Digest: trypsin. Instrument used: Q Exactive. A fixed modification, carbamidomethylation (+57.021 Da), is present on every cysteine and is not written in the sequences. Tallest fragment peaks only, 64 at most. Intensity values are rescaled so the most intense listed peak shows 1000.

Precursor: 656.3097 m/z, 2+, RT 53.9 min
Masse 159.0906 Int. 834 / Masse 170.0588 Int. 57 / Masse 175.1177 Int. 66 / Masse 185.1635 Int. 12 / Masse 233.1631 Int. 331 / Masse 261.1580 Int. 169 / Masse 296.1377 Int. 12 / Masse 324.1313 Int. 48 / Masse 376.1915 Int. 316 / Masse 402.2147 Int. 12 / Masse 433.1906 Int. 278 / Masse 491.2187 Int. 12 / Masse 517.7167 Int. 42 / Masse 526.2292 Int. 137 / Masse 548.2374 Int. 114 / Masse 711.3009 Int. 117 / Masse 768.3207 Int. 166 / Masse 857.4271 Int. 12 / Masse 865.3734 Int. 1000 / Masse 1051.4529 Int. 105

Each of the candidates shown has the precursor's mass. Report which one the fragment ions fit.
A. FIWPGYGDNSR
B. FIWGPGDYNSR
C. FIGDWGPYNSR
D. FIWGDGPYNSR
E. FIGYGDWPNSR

A; FIWPGYGDNSR.

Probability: 0.99
Peaks accounted for:
159.0906: W immonium
175.1177: y1
233.1631: a2
261.1580: b2
376.1915: y3
433.1906: y8(2+)
491.2187: y4
517.7167: y9-17(2+)
526.2292: y9(2+)
548.2374: y5
711.3009: y6
768.3207: y7
865.3734: y8
1051.4529: y9